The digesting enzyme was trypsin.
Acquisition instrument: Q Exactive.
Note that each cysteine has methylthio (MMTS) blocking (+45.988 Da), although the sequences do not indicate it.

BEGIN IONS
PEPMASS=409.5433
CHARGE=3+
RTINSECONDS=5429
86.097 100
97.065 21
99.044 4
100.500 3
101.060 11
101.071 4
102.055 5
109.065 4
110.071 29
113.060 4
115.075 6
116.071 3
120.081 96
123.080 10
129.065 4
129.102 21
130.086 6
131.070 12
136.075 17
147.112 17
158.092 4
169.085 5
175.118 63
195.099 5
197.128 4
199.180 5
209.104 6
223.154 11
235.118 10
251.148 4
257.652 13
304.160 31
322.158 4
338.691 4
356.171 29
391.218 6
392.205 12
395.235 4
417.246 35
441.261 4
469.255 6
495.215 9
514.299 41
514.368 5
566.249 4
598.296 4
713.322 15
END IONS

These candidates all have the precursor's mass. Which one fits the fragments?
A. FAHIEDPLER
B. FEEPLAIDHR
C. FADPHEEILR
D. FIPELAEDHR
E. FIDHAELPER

Selected: A, FAHIEDPLER.

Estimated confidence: 99%
Assigned peaks: immonium L/I (86.097), immonium E (102.055), immonium H (110.071), immonium F (120.081), y1-NH3 (158.092), y1 (175.118), internal AH (209.104), internal HI-CO (223.154), internal HI (251.148), y4^2 (257.652), y2 (304.160), b3 (356.171), y3 (417.246), a4 (441.261), b4 (469.255), internal HIED (495.215), y4 (514.299), b5 (598.296), b6 (713.322)